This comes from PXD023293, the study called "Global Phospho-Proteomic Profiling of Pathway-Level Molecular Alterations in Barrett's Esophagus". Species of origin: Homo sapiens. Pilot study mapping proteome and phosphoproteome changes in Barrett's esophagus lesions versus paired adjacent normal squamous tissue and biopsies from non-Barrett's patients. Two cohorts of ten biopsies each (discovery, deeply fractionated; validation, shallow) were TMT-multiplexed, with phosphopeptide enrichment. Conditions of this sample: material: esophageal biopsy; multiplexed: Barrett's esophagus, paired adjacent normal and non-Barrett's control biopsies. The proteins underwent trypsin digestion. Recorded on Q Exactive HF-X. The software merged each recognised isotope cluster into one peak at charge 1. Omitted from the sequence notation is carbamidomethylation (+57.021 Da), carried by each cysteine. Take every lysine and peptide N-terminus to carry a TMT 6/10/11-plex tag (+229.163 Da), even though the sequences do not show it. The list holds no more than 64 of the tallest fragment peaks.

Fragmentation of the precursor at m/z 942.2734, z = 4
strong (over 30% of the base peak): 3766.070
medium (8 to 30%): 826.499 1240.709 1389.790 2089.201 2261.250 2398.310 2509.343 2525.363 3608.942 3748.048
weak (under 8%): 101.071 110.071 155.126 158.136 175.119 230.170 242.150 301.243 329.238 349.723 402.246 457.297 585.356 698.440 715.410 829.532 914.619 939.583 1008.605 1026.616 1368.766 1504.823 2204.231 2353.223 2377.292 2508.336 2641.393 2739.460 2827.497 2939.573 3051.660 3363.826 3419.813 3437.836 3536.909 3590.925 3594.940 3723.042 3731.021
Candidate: VQQLQISVDQHGDNLKN(deam)TKSEIAELNR [98%]
Molecular formula: C153[13C]12H276N43[15N]3O53; Precursor mass error: +0.4 ppm; Bond coverage: 18 of 26; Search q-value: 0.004; From protein: Keratin, type II cytoskeletal 4 (KRT4, P19013); Location: 334-360; Species: Homo sapiens; Neutral mass: 3765.064 Da; Residues the ladder does not order: N14-K16, T18-E21, I22-E24, L25-N26
Ion assignments:
3766.070 → parent
2261.250 → y16
1389.790 → y10
2089.201 → y14
2509.343 → y18-NH3
2398.310 → y17
826.499 → b5
1240.709 → b9
2827.497 → y21
230.170 → cleaved tag
585.356 → b3
2641.393 → y19
2377.292 → b17
698.440 → b4
939.583 → b6
329.238 → b1
175.119 → y1
1026.616 → b7
3419.813 → y26-H2O
110.071 → imm H
457.297 → b2
2508.336 → y18-H2O
402.246 → y3
101.071 → imm Q
301.243 → a1
2204.231 → y15
1368.766 → b10
3051.660 → b21
715.410 → y6
1504.823 → y11
1008.605 → b7-H2O
3437.836 → y26
242.150 → int. QL